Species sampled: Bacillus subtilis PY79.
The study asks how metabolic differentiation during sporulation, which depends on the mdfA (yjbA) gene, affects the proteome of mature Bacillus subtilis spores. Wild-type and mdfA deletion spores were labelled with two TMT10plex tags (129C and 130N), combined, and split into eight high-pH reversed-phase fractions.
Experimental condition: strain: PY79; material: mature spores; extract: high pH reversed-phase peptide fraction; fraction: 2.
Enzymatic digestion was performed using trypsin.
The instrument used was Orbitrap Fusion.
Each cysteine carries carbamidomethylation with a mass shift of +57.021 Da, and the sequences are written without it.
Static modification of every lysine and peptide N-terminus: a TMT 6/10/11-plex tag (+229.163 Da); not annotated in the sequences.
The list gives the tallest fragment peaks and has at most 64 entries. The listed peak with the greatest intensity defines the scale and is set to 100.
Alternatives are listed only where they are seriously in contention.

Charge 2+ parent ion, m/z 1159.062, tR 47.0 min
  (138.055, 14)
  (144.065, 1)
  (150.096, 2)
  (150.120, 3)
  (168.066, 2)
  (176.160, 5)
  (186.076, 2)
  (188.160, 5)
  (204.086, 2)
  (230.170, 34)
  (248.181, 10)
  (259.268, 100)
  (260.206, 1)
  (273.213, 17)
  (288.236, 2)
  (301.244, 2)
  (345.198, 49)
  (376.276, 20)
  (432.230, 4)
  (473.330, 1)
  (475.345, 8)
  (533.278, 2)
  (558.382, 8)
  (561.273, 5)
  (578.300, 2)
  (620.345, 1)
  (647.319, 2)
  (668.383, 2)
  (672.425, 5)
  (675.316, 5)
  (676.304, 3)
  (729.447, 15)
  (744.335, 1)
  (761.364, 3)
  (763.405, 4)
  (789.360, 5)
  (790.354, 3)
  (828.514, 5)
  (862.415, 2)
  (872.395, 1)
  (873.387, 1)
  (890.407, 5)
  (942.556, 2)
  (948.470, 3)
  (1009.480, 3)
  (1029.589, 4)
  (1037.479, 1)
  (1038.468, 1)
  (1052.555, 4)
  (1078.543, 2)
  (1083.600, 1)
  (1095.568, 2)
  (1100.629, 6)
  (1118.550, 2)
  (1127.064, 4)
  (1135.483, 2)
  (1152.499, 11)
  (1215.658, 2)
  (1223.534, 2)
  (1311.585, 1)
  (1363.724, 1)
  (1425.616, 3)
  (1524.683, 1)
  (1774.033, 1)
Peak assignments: 345.198 (b1), 230.170 (intact tag), 376.276 (y1), 729.447 (y5-64), 1152.499 (b8), 475.345 (y2), 558.382 (y3-64), 1100.629 (y9-64), 828.514 (y6-64), 789.360 (b5), 890.407 (b6), 675.316 (b4), 672.425 (y4-64), 561.273 (b3), 432.230 (b2), 1029.589 (y8-64), 1009.480 (a7), 761.364 (a5), 862.415 (a6), 1215.658 (y10-64), 942.556 (y7-64), 647.319 (a4), 1223.534 (b9), 1135.483 (b8-17), 533.278 (a3), 872.395 (b6-18), 873.387 (b6-17), 1037.479 (b7)
Matches:
  N[Deamidated]SENNTFDASNVGNM[Oxidation]VK via the M+1 peak 0.65
  N[Deamidated]SENNTFDASN[Deamidated]VGNM[Oxidation]VK 0.20
Organism: Bacillus subtilis
Neutral mass: 2316.109 Da (M+1 peak)